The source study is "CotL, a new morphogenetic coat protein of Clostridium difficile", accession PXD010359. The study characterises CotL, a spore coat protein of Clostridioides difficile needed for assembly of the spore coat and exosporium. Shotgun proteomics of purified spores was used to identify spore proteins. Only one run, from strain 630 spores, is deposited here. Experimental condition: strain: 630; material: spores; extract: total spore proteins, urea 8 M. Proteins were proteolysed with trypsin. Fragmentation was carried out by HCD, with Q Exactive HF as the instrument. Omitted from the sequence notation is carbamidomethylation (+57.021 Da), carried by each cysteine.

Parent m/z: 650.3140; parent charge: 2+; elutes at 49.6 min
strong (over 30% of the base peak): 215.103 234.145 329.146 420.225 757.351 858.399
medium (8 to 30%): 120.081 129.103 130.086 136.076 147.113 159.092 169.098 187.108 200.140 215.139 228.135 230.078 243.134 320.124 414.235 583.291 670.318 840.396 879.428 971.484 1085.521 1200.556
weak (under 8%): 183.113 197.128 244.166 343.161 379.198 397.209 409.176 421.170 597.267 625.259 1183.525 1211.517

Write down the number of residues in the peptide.
Peptide length = 11 residues.

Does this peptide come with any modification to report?
None to report.

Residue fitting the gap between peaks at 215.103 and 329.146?
Here the gap is 114.043, a match for asparagine (N) with its residue mass of 114.043.

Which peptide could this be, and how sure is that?
* VDNLTSSYWSK, 0.99

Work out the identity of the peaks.
y1-H2O	129.103
y1-NH3	130.086
imm(Y)	136.076
y1	147.113
imm(W)	159.092
a2	187.108
LT-H2O internal	197.128
NL-CO internal	200.140
b2	215.103
LT internal	215.139
NL internal	228.135
DN internal	230.078
y2	234.145
b3	329.146
DNL internal	343.161
y3	420.225
y4	583.291
y5	670.318
y6	757.351
y7-H2O	840.396
y7	858.399
y8	971.484
y9	1085.521
y10-NH3	1183.525
y10	1200.556